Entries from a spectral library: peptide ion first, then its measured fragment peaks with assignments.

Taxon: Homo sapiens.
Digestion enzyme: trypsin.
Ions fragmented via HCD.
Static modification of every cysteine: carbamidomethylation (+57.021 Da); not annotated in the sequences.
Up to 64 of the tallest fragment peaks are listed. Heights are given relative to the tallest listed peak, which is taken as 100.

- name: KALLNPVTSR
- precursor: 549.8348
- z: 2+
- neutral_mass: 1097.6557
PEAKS
[101.071, 15]
[101.108, 10] <a1>
[102.055, 8]
[110.072, 28]
[112.087, 3] <imm(R-NH3)>
[120.081, 27]
[129.102, 100]
[130.065, 10]
[130.086, 14]
[133.043, 8]
[136.076, 41]
[147.112, 16]
[155.118, 7]
[158.092, 7] <y1-NH3>
[159.092, 6]
[173.128, 13]
[175.119, 32] <y1>
[182.129, 8] <b2-H2O>
[183.112, 9] <b2-NH3>
[187.144, 21]
[197.128, 6]
[197.165, 11]
[199.181, 7]
[200.139, 15] <b2>
[201.123, 14]
[215.139, 19]
[239.094, 11]
[240.134, 5]
[249.160, 7]
[253.093, 5]
[272.173, 8]
[295.213, 9] <b3-H2O>
[296.197, 5] <b3-NH3>
[311.656, 6]
[313.222, 10] <b3>
[335.192, 6]
[343.677, 5]
[353.175, 13]
[361.197, 6]
[367.172, 23]
[398.312, 5] <a4>
[399.197, 7]
[409.717, 5]
[423.712, 10]
[426.307, 12] <b4>
[486.233, 7]
[523.325, 11] <b5-NH3>
[541.326, 5] <precursor-NH3 2+>
[559.320, 55] <y5>
[588.344, 7]
[656.332, 12] <y6-NH3>
[673.362, 46] <y6>
[686.349, 10]
[733.337, 11]
[740.366, 4]
[773.374, 8]
[786.444, 38] <y7>
[803.405, 7]
[818.416, 5]
[846.415, 6]
[870.334, 5]
[886.464, 6]
[899.530, 37] <y8>
[970.569, 31] <y9>
Est. probability: 99%